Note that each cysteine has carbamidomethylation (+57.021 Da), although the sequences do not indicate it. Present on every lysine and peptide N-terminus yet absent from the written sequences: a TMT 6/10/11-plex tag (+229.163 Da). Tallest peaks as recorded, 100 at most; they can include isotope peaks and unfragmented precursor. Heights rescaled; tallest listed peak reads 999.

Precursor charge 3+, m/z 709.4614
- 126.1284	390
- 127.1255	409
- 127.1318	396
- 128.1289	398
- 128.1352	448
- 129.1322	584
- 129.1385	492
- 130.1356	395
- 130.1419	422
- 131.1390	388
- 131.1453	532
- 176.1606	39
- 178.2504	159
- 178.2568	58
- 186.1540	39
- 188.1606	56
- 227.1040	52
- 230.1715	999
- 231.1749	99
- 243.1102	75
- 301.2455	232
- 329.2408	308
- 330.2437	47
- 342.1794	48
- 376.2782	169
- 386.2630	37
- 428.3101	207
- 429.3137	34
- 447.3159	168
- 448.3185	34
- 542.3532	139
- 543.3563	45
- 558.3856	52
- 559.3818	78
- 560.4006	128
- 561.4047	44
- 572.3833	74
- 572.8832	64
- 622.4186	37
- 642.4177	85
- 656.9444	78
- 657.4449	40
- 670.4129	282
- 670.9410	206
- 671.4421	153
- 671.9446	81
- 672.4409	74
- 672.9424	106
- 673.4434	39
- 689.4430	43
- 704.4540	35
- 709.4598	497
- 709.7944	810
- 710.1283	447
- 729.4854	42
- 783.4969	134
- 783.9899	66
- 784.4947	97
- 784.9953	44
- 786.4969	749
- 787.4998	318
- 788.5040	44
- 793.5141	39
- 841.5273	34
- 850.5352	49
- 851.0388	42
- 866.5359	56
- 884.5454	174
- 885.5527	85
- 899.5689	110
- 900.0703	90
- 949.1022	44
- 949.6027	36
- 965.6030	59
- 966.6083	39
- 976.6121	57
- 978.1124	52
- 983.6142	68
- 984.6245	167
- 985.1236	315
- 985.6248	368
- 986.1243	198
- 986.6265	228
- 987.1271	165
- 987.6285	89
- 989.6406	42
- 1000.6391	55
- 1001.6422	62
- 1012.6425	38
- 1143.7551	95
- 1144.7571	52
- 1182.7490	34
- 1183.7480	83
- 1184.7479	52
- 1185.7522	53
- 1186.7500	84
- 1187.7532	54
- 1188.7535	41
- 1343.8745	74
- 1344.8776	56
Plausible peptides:
1) VVNQITVKPEIAK [99%]
Calculated monoisotopic mass: 2125.3443 Da
Precursor mass error: +8.5 ppm
Bond coverage: 12 of 12
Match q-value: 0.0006
Source protein: Quinolinate synthase (nadA, B8FY93)
Location: 334-346
Protein's organism: Desulfitobacterium hafniense
Matched peaks: 126.1284 -> tag reporter, 127.1255 -> tag reporter, 127.1318 -> tag reporter, 128.1289 -> tag reporter, 128.1352 -> tag reporter, 129.1322 -> tag reporter, 129.1385 -> tag reporter, 130.1356 -> tag reporter, 130.1419 -> tag reporter, 131.1390 -> tag reporter, 131.1453 -> tag reporter, 227.1040 -> PE internal, 230.1715 -> intact tag, 231.1749 -> intact tag M+1, 243.1102 -> NQ internal, 301.2455 -> a1+, 329.2408 -> b1+, 330.2437 -> b1+ M+1, 342.1794 -> VNQ internal, 376.2782 -> y1+, 428.3101 -> b2+, 429.3137 -> b2+ M+1, 447.3159 -> y2+, 448.3185 -> y2+ M+1, 542.3532 -> b3+, 543.3563 -> b3+ M+1, 558.3856 -> TVK internal, 560.4006 -> y3+, 561.4047 -> y3+ M+1, 572.3833 -> y6++, 572.8832 -> y6++ M+1, 642.4177 -> a4+, 670.4129 -> b4+, 670.9410 -> b8++, 671.4421 -> b8++ M+1, 671.9446 -> b8++ M+2, 672.4409 -> b8++ M+3, 689.4430 -> y4+, 709.4598 -> p+++, 709.7944 -> p+++ M+1, 710.1283 -> p+++ M+2, 783.4969 -> b5+, 784.4947 -> b5+ M+1, 786.4969 -> y5+, 787.4998 -> y5+ M+1, 788.5040 -> y5+ M+2, 841.5273 -> y11-NH3++, 866.5359 -> b6-H2O+, 884.5454 -> b6+, 885.5527 -> b6+ M+1, 899.5689 -> y12++, 900.0703 -> y12++ M+1, 965.6030 -> b7-H2O+, 966.6083 -> b7-H2O+ M+1, 983.6142 -> b7+, 1143.7551 -> y6+, 1144.7571 -> y6+ M+1, 1343.8745 -> y8+, 1344.8776 -> y8+ M+1

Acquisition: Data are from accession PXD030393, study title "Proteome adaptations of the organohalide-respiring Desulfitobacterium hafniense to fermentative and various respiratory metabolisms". The sample material stems from Desulfitobacterium hafniense DCB-2. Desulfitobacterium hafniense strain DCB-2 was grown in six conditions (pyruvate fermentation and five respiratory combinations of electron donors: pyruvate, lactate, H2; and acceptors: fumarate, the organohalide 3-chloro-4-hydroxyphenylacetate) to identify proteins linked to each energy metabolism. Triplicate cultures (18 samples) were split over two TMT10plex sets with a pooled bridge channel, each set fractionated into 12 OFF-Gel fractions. Recorded for this sample: strain: DCB-2; material: cells; extract: OFF-Gel peptide fraction; fraction: 11. Enzyme used for proteolysis: trypsin. Instrument: Orbitrap Fusion Lumos (fragmentation by HCD).